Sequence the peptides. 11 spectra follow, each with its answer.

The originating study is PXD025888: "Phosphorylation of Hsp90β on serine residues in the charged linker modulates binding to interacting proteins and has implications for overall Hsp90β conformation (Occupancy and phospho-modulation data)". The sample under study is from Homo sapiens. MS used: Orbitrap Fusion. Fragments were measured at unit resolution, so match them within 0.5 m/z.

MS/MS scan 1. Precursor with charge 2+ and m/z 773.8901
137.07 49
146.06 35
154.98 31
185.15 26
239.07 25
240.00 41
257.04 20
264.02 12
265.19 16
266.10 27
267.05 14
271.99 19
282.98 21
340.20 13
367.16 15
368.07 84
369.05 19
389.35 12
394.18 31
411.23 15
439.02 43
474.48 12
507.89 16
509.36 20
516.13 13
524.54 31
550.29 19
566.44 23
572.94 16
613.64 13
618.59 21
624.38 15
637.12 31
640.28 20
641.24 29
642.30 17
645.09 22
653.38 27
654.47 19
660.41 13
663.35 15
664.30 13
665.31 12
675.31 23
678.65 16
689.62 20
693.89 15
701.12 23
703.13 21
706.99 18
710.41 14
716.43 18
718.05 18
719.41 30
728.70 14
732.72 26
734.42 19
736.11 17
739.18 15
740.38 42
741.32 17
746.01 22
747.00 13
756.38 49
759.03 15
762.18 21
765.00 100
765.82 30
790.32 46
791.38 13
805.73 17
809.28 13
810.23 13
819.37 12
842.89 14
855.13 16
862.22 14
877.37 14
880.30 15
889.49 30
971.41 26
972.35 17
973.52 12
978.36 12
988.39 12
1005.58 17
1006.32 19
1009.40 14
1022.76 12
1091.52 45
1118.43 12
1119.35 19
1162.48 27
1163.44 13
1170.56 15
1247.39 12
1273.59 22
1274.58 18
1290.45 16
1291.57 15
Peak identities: {"137.07": "y1-H2O", "154.98": "y1", "239.07": "b2-H2O", "240.00": "b2-NH3", "257.04": "b2", "265.19": "y2-H2O", "266.10": "y2-NH3", "282.98": "y2", "367.16": "b3-H2O", "368.07": "b3-NH3", "369.05": "b3-NH3 isotope", "411.23": "y3", "524.54": "y4", "640.28": "b6-H2O", "641.24": "b6-NH3", "653.38": "y5", "765.00": "precursor-H2O++", "790.32": "y6", "791.38": "y6 isotope", "877.37": "b8-NH3", "889.49": "y7", "1006.32": "b9-NH3", "1091.52": "y9", "1118.43": "b10-H2O", "1162.48": "y10", "1163.44": "y10 isotope", "1290.45": "y11", "1291.57": "y11 isotope"}
Candidate: QQQASDVHELQQK[Label:13C(6)15N(2)]
P(correct): 0.99
Theoretical neutral mass: 1545.7627 Da
Intensity explained: 38%

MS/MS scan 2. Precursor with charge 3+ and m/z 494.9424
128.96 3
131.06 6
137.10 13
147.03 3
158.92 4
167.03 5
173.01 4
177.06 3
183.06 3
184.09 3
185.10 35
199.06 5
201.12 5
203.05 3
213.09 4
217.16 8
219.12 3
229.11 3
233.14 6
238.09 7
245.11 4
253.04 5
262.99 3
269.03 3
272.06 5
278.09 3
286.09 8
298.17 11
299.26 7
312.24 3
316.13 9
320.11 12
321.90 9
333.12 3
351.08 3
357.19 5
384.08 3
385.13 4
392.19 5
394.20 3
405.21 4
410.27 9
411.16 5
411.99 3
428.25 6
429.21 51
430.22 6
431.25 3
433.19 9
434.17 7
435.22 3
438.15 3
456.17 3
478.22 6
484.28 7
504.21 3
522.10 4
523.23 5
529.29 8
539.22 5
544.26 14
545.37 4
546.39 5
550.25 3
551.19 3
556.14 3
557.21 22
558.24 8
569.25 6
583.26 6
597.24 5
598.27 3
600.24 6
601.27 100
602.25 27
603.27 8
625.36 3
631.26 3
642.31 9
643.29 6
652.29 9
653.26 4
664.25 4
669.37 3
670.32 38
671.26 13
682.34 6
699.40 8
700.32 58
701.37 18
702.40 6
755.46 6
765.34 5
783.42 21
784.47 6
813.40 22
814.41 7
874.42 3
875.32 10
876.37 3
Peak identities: {"185.10": "y1", "238.09": "b2", "298.17": "y2-H2O", "316.13": "y2", "410.27": "b4", "429.21": "y3", "430.22": "y3 isotope", "433.19": "b8-NH3++ or b8-H2O++", "529.29": "a5", "539.22": "b5-H2O", "544.26": "y4", "545.37": "y4 isotope", "557.21": "b5", "558.24": "b5 isotope", "583.26": "y5-H2O", "601.27": "y5", "602.25": "y5 isotope", "652.29": "b6-H2O", "670.32": "b6", "671.26": "b6 isotope", "700.32": "y6", "701.37": "y6 isotope", "783.42": "b7", "784.47": "b7 isotope", "813.40": "y7", "814.41": "y7 isotope"}
Candidate: TK[Label:13C(6)15N(2)]GDFILVGDLMR[Label:13C(6)15N(4)]
P(correct): 0.99
Theoretical neutral mass: 1481.8031 Da
Intensity explained: 60%

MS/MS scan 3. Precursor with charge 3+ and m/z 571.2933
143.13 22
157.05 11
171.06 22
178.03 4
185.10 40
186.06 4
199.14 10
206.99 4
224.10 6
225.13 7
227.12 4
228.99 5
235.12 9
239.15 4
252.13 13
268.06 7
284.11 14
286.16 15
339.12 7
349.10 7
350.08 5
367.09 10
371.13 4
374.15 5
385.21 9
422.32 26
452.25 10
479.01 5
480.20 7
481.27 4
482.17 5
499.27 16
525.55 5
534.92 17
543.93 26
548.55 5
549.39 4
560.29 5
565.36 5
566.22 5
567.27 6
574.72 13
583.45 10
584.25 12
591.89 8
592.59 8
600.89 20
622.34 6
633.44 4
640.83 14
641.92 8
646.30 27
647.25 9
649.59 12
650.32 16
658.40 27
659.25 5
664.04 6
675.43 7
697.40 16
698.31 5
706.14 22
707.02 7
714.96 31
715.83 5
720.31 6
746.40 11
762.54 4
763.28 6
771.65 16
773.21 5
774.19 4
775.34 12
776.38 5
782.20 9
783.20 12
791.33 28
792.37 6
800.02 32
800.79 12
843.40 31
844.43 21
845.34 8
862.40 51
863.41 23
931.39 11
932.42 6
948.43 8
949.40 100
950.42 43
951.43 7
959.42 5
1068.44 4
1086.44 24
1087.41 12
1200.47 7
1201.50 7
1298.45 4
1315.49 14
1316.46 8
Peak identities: {"143.13": "a2", "171.06": "b2", "185.10": "y1", "199.14": "b4++", "284.11": "b3", "286.16": "y2", "385.21": "y3", "499.27": "y4", "534.92": "y9-H2O++", "543.93": "y9++", "600.89": "y10++", "646.30": "y5", "647.25": "y5 isotope", "658.40": "y11++", "714.96": "y12++", "763.28": "b7", "771.65": "y13++", "775.34": "y6", "776.38": "y6 isotope", "800.02": "y14++", "862.40": "y7", "863.41": "y7 isotope", "931.39": "y8-H2O", "949.40": "y8", "950.42": "y8 isotope", "1068.44": "y9-H2O", "1086.44": "y9", "1087.41": "y9 isotope", "1200.47": "y10", "1315.49": "y11", "1316.46": "y11 isotope"}
Candidate: LGLLDNHSSEFNVTR[Label:13C(6)15N(4)]
P(correct): 0.99
Theoretical neutral mass: 1710.8565 Da
Intensity explained: 54%

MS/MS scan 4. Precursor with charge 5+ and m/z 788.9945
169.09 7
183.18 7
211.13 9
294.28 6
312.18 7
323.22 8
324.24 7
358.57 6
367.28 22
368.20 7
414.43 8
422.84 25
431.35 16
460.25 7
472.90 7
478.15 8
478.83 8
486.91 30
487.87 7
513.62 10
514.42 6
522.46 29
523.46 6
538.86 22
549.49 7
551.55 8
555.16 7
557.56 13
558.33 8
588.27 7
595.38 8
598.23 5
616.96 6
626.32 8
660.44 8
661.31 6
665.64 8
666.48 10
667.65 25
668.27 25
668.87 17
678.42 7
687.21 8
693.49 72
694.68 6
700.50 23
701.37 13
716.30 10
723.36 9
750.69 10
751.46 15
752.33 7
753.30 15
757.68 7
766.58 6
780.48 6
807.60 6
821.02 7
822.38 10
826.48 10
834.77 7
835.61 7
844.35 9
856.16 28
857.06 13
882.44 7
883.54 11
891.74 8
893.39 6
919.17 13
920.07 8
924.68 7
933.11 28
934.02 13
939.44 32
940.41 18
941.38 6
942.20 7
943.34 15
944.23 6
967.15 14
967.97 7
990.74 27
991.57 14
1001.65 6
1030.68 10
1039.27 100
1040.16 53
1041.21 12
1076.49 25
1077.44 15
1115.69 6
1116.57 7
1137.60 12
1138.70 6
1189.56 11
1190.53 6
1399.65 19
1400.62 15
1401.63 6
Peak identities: {"169.09": "b2-NH3", "323.22": "b3", "358.57": "b6++", "422.84": "b7++", "460.25": "b4", "486.91": "b8++", "522.46": "b9++", "538.86": "y10++", "588.27": "b5", "595.38": "y11++", "693.49": "y20+++", "700.50": "y13++", "716.30": "b6", "753.30": "y7", "844.35": "b7", "856.16": "y16++", "882.44": "y8", "883.54": "b17++", "933.11": "b18++", "939.44": "y9", "940.41": "y9 isotope", "943.34": "y28+++", "967.15": "y29+++", "990.74": "y19++ or y30+++", "1039.27": "y20++", "1076.49": "y10", "1077.44": "y10 isotope", "1137.60": "y22++", "1189.56": "y11", "1190.53": "y11 isotope", "1399.65": "y13", "1400.62": "y13 isotope"}
Candidate: GQHHQQQQAAGGSESHPVPPTAPLTPLLHGEGASQQPR[Label:13C(6)15N(4)]
P(correct): 0.99
Theoretical neutral mass: 3939.9352 Da
Intensity explained: 50%

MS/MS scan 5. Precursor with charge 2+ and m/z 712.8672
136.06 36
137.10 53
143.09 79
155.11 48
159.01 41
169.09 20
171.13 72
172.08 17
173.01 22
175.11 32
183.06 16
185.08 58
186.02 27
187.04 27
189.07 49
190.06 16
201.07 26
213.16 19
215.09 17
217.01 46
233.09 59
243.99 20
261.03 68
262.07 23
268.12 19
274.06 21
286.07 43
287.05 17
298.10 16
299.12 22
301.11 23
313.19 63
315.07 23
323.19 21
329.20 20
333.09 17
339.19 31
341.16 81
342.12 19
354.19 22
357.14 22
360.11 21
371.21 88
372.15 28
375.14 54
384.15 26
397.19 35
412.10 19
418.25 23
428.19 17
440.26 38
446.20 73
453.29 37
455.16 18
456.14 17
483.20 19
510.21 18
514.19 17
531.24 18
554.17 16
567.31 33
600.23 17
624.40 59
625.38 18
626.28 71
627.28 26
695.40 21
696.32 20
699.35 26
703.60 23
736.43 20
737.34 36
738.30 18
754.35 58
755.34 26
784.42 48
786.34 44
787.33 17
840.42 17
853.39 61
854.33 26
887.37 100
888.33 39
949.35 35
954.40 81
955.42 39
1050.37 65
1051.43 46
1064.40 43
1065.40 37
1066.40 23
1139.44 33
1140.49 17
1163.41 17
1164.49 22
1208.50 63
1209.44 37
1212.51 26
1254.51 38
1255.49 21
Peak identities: {"137.10": "y1-H2O", "143.09": "a2", "155.11": "y1", "159.01": "immonium W", "171.13": "b2", "268.12": "b3-H2O", "286.07": "b3", "315.07": "a4", "323.19": "y2-H2O", "341.16": "y2", "440.26": "y3", "554.17": "b6-H2O", "626.28": "y5", "627.28": "y5 isotope", "754.35": "y6", "755.34": "y6 isotope", "853.39": "y7", "854.33": "y7 isotope", "954.40": "y8", "955.42": "y8 isotope", "1139.44": "y10", "1140.49": "y10 isotope", "1254.51": "y11", "1255.49": "y11 isotope"}
Candidate: VADGQTVQGEVWK[Label:13C(6)15N(2)]
P(correct): 0.99
Theoretical neutral mass: 1423.7187 Da
Intensity explained: 30%

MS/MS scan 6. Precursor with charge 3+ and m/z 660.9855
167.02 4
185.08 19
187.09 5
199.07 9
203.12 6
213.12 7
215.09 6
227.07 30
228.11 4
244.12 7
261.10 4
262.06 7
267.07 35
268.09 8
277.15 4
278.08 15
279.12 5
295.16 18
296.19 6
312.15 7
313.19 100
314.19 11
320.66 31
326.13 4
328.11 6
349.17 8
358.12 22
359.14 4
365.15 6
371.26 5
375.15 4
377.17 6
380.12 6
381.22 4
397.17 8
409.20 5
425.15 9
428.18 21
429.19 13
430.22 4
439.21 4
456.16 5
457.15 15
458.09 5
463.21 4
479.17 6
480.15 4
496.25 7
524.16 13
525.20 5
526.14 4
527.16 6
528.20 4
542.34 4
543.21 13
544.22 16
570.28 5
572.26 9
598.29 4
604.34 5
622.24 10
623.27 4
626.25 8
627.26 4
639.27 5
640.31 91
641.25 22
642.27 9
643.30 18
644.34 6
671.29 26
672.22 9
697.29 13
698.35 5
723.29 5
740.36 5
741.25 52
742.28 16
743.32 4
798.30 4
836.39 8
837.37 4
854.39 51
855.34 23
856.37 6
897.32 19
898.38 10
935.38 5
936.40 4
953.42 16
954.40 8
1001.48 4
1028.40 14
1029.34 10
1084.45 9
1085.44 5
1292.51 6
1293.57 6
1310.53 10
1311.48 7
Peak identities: {"185.08": "y1", "267.07": "a2", "277.15": "b2-H2O", "295.16": "b2 or y2-H2O", "313.19": "y2", "320.66": "y5++", "409.20": "b4", "428.18": "y3", "543.21": "y4", "544.22": "a5", "572.26": "b5", "622.24": "y5-H2O", "640.31": "y5", "641.25": "y5 isotope", "643.30": "a6", "671.29": "b6", "672.22": "b6 isotope", "723.29": "y6-H2O", "740.36": "a7", "741.25": "y6", "742.28": "y6 isotope", "836.39": "y7-H2O", "854.39": "y7", "855.34": "y7 isotope", "897.32": "b8", "898.38": "b8 isotope", "953.42": "y8", "954.40": "y8 isotope", "1028.40": "b9", "1029.34": "b9 isotope", "1084.45": "y9", "1085.44": "y9 isotope", "1310.53": "y11", "1311.48": "y11 isotope"}
Candidate: FFGGYVPEMVLTPDDQR[Label:13C(6)15N(4)]
P(correct): 0.99
Theoretical neutral mass: 1979.9327 Da
Intensity explained: 61%

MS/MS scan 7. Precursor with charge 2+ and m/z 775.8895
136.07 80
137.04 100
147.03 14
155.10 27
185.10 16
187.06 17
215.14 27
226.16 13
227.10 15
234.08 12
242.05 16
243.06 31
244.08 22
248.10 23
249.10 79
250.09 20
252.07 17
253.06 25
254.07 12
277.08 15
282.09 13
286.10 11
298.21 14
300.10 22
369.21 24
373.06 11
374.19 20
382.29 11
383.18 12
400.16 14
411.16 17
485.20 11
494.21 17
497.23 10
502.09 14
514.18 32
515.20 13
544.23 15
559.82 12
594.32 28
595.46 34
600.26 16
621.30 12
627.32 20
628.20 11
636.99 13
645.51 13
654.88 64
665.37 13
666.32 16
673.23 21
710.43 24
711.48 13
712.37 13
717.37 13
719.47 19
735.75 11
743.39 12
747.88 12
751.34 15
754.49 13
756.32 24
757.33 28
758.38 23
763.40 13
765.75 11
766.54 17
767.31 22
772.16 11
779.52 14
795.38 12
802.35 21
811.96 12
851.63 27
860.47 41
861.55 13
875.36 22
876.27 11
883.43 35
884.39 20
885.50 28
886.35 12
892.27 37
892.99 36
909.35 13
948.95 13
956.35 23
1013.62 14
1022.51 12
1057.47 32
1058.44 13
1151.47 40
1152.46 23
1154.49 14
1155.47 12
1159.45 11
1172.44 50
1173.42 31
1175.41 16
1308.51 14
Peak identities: {"137.04": "y1-H2O", "155.10": "y1", "215.14": "a2", "243.06": "b2", "286.10": "y2", "400.16": "y3", "494.21": "b4", "514.18": "y4", "515.20": "y4 isotope", "595.46": "b5", "627.32": "y5", "654.88": "y11++", "666.32": "b6", "719.47": "y12++", "756.32": "y6", "795.38": "b7", "885.50": "y7", "886.35": "y7 isotope", "956.35": "y8", "1057.47": "y9", "1058.44": "y9 isotope", "1151.47": "b10", "1152.46": "b10 isotope", "1154.49": "y10-H2O", "1172.44": "y10", "1173.42": "y10 isotope", "1308.51": "y11"}
Candidate: IEK[Label:13C(6)15N(2)]DTAEEINNMK[Label:13C(6)15N(2)]
P(correct): 0.99
Theoretical neutral mass: 1549.7629 Da
Intensity explained: 35%

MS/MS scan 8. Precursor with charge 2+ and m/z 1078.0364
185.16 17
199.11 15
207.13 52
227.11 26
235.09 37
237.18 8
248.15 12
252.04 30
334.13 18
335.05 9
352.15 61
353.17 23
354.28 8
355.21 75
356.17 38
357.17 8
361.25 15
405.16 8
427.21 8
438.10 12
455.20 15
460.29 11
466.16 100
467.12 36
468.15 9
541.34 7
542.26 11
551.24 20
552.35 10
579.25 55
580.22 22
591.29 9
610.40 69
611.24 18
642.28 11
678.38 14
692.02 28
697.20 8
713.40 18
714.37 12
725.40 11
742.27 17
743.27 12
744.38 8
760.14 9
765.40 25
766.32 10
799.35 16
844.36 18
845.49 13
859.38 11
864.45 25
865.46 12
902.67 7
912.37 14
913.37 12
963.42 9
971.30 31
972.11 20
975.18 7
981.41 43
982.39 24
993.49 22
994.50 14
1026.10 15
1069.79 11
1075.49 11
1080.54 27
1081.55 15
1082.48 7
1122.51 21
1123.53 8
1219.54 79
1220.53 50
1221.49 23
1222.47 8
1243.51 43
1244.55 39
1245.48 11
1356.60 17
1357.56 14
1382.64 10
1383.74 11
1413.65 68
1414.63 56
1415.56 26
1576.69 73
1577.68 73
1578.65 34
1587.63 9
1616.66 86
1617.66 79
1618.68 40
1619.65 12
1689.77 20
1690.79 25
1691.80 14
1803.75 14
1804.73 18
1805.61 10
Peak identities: {"185.16": "y1", "334.13": "b3-H2O", "352.15": "b3", "355.21": "y3", "438.10": "a4", "466.16": "b4", "467.12": "b4 isotope", "541.34": "y5", "551.24": "a5", "579.25": "b5", "580.22": "b5 isotope", "642.28": "y6", "713.40": "y7", "742.27": "b6", "799.35": "b7", "844.36": "y8", "902.67": "y16++", "912.37": "b8", "963.42": "y9-H2O", "971.30": "y17++", "981.41": "y9", "982.39": "y9 isotope", "1075.49": "b9", "1080.54": "y10", "1081.55": "y10 isotope", "1243.51": "y11", "1244.55": "y11 isotope", "1356.60": "y12", "1357.56": "y12 isotope", "1413.65": "y13", "1414.63": "y13 isotope", "1576.69": "y14", "1577.68": "y14 isotope", "1689.77": "y15", "1690.79": "y15 isotope", "1803.75": "y16", "1804.73": "y16 isotope"}
Candidate: DVHNIYGLYVHMATADGLR[Label:13C(6)15N(4)]
P(correct): 0.99
Theoretical neutral mass: 2154.0556 Da
Intensity explained: 47%

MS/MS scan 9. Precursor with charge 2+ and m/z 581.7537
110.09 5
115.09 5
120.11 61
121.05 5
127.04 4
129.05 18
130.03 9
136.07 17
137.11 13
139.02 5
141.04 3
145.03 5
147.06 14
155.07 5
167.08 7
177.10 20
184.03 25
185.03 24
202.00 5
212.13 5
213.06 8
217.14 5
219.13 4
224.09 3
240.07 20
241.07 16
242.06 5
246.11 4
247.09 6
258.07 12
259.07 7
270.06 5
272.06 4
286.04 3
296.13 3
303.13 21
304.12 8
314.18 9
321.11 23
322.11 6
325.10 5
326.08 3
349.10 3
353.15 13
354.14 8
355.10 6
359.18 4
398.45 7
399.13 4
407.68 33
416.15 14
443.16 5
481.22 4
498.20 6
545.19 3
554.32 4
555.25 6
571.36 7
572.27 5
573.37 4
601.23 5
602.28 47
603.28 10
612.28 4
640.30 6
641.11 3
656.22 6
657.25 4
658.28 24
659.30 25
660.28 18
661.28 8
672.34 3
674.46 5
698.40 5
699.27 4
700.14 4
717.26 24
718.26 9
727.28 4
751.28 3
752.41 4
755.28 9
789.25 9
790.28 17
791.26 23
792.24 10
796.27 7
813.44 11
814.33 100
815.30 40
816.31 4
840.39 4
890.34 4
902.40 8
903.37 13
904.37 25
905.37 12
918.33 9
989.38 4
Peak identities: {"120.11": "immonium F", "127.04": "b2-H2O", "145.03": "b2", "167.08": "y1-H2O", "184.03": "b3-H2O", "202.00": "b3", "272.06": "y2", "321.11": "a4", "349.10": "b4", "359.18": "y3", "407.68": "y8++", "416.15": "y4", "545.19": "y5", "602.28": "y6", "603.28": "y6 isotope", "717.26": "y7", "718.26": "y7 isotope", "796.27": "y8-H2O", "814.33": "y8", "815.30": "y8 isotope"}
Candidate: GSGFPDGEGSSR[Label:13C(6)15N(4)]
P(correct): 0.99
Theoretical neutral mass: 1161.4926 Da
Intensity explained: 39%

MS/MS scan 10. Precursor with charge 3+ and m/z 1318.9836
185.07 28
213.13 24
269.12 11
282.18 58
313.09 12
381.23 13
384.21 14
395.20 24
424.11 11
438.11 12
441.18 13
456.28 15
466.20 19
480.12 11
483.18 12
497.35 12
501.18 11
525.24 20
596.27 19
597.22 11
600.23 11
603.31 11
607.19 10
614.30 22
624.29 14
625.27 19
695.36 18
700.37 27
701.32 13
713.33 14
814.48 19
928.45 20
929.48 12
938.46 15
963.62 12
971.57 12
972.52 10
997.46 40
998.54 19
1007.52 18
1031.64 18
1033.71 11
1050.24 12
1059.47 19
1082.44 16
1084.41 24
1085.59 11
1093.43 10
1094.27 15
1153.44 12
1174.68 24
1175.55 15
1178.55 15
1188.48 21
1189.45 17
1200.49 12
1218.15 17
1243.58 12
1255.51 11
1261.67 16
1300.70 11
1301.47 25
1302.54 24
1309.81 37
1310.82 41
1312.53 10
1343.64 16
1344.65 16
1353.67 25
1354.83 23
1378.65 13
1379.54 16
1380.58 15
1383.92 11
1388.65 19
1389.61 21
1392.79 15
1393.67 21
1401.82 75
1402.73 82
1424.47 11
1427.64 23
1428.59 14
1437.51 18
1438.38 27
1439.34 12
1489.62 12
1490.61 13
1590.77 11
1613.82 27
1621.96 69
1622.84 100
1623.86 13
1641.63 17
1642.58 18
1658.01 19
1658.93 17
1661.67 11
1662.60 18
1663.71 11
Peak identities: {"185.07": "y1 or a2", "213.13": "b2", "282.18": "y2", "395.20": "y3", "456.28": "b5", "466.20": "y4", "525.24": "b6-H2O", "603.31": "y5", "614.30": "a7", "624.29": "b7-H2O", "695.36": "b8-H2O", "700.37": "y6", "701.32": "y6 isotope", "713.33": "b8", "814.48": "y7", "928.45": "y8", "929.48": "y8 isotope", "938.46": "b21-H2O++", "1031.64": "y19++", "1059.47": "y9", "1082.44": "b12", "1188.48": "y10", "1189.45": "y10 isotope", "1309.81": "y25++", "1388.65": "y12", "1389.61": "y12 isotope", "1401.82": "y27++", "1489.62": "y13", "1490.61": "y13 isotope", "1590.77": "y14", "1621.96": "y32++", "1661.67": "y15"}
Candidate: IVVGSSVAPGNTAPSPSSPTSPTSDATTSLEMNNPHAIPR[Label:13C(6)15N(4)]
P(correct): 0.98
Theoretical neutral mass: 3953.9304 Da
Intensity explained: 37%

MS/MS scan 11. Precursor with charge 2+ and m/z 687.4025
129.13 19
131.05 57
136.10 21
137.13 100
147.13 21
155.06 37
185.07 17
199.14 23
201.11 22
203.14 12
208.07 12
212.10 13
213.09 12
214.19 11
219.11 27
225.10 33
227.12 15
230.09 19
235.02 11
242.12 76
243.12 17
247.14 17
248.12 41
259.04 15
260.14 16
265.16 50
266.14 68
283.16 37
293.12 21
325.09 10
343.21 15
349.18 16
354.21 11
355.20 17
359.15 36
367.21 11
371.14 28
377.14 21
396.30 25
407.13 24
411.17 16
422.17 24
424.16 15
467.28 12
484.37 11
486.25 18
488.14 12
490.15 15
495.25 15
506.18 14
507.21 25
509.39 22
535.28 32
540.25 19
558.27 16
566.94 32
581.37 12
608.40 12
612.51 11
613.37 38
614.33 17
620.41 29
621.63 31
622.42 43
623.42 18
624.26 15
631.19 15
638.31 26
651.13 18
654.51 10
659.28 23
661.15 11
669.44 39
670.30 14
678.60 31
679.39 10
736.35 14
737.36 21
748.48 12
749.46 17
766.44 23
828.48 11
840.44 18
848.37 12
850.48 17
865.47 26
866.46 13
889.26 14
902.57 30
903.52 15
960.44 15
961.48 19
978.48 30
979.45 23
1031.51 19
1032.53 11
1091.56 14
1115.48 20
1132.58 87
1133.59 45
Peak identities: {"137.13": "y1-H2O", "155.06": "y1", "225.10": "b2-NH3", "242.12": "b2", "265.16": "y2-H2O", "266.14": "y2-NH3", "283.16": "y2", "325.09": "b3-H2O", "343.21": "b3", "396.30": "y3", "509.39": "y4", "566.94": "y9++", "608.40": "b5", "638.31": "y5", "678.60": "precursor-H2O++", "736.35": "b6", "766.44": "y6", "848.37": "b7-NH3", "865.47": "b7", "866.46": "b7 isotope", "902.57": "y7", "903.52": "y7 isotope", "960.44": "b8-H2O", "961.48": "b8-NH3", "978.48": "b8", "979.45": "b8 isotope", "1031.51": "y8", "1032.53": "y8 isotope", "1091.56": "b9", "1132.58": "y9", "1133.59": "y9 isotope"}
Candidate: LQTEK[Label:13C(6)15N(2)]QELLQK[Label:13C(6)15N(2)]
P(correct): 0.99
Theoretical neutral mass: 1372.7897 Da
Intensity explained: 42%